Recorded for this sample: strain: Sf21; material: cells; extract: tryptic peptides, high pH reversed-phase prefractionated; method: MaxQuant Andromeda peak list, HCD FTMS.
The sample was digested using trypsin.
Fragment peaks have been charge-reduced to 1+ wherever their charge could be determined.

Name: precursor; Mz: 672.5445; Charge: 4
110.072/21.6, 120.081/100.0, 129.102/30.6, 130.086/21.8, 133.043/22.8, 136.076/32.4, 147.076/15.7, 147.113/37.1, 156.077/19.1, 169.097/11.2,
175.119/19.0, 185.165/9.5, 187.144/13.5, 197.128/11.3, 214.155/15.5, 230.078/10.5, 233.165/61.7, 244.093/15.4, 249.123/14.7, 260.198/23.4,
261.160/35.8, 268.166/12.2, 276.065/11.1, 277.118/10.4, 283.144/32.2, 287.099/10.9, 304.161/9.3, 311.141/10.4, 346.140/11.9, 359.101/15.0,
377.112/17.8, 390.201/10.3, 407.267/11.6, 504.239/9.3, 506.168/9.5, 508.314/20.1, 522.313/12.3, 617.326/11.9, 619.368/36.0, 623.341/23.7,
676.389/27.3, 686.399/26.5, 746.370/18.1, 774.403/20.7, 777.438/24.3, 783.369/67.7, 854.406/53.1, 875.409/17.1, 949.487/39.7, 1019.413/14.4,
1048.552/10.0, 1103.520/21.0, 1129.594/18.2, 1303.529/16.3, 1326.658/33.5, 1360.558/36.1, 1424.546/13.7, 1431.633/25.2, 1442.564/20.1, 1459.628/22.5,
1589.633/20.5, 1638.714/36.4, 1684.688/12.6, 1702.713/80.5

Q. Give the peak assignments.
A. 147.113 = y1 | 260.198 = y2 | 407.267 = y3 | 508.314 = y4 | 623.341 = y5 | 783.369 = y6 | 854.406 = y7 | 261.160 = b2 | 390.201 = b3 | 1303.529 = b10 | 1360.558 = b11 | 1459.628 = b12 | 1702.713 = b14 | 129.102 = y1-H2O | 130.086 = y1-NH3 | 1638.714 = b14-CH4SO | 1684.688 = b14-H2O | 233.165 = a2 | 1431.633 = a12 | 244.093 = internal QD | 249.123 = internal TF | 276.065 = internal C[Carbamidomethyl]D | 277.118 = internal FE | 359.101 = internal C[Carbamidomethyl]DT-H2O | 377.112 = internal C[Carbamidomethyl]DT | 110.072 = Imm-H | 120.081 = Imm-F | 133.043 = Imm-C(cam)

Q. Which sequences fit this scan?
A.
* LFEFM[Oxidation]HETHDGVQDMAC[Carbamidomethyl]DTFIK: 98%

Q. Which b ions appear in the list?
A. b2, b3, b10, b11, b12 and b14.

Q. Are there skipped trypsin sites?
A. No, none.

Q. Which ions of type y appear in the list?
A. y1, y2, y3, y4, y5, y6 and y7.